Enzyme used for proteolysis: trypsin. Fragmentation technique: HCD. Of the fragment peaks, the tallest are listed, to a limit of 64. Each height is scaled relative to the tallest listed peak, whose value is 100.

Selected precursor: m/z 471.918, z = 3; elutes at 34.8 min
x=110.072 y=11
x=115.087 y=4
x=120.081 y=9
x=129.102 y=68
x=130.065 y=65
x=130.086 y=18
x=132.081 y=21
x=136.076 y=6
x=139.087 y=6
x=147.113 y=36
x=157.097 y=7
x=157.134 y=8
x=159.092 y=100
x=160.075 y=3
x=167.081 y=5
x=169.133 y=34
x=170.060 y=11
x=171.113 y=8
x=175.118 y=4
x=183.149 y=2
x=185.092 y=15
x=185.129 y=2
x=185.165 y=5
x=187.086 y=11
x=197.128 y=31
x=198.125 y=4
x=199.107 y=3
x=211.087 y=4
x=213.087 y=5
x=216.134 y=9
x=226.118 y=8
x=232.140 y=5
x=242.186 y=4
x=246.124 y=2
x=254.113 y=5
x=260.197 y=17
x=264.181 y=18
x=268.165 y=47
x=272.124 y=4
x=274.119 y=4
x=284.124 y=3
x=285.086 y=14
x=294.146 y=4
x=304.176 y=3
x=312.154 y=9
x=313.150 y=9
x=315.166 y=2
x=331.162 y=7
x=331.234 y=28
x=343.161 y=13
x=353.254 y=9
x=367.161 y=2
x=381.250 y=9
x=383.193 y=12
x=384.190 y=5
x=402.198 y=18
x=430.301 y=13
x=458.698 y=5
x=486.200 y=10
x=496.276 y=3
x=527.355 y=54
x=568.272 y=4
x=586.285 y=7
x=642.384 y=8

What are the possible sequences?
SKDAPSWDPVALK (0.99)

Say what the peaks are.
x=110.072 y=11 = none
x=115.087 y=4 = none
x=120.081 y=9 = none
x=129.102 y=68 = y1-H2O
x=130.065 y=65 = none
x=130.086 y=18 = y1-NH3
x=132.081 y=21 = none
x=136.076 y=6 = none
x=139.087 y=6 = none
x=147.113 y=36 = y1
x=157.097 y=7 = int. PS-CO
x=157.134 y=8 = int. AL-CO
x=159.092 y=100 = Imm-W
x=160.075 y=3 = none
x=167.081 y=5 = int. PS-H2O
x=169.133 y=34 = int. PV-CO
x=170.060 y=11 = none
x=171.113 y=8 = int. VA
x=175.118 y=4 = none
x=183.149 y=2 = none
x=185.092 y=15 = int. PS
x=185.129 y=2 = int. AL
x=185.165 y=5 = none
x=187.086 y=11 = none
x=197.128 y=31 = int. PV
x=198.125 y=4 = b2-H2O
x=199.107 y=3 = b2-NH3
x=211.087 y=4 = none
x=213.087 y=5 = int. DP
x=216.134 y=9 = b2
x=226.118 y=8 = none
x=232.140 y=5 = none
x=242.186 y=4 = y2-H2O
x=246.124 y=2 = int. SW-CO
x=254.113 y=5 = none
x=260.197 y=17 = y2
x=264.181 y=18 = y5^2
x=268.165 y=47 = int. PVA
x=272.124 y=4 = none
x=274.119 y=4 = int. SW
x=284.124 y=3 = int. DAP
x=285.086 y=14 = none
x=294.146 y=4 = none
x=304.176 y=3 = none
x=312.154 y=9 = int. DPV
x=313.150 y=9 = b3-H2O
x=315.166 y=2 = int. KDA
x=331.162 y=7 = b3
x=331.234 y=28 = y3
x=343.161 y=13 = none
x=353.254 y=9 = none
x=367.161 y=2 = none
x=381.250 y=9 = int. PVAL
x=383.193 y=12 = int. DPVA
x=384.190 y=5 = b4-H2O
x=402.198 y=18 = b4
x=430.301 y=13 = y4
x=458.698 y=5 = none
x=486.200 y=10 = int. PSWD
x=496.276 y=3 = none
x=527.355 y=54 = y5
x=568.272 y=4 = b6-H2O
x=586.285 y=7 = b6
x=642.384 y=8 = y6

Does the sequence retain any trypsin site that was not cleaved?
1, namely after K2.

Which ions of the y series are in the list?
y1, y2, y3, y4, y5 and y6.

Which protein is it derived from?
Laminin subunit alpha-4 (LAMA4, Q16363), residues 1433 to 1445.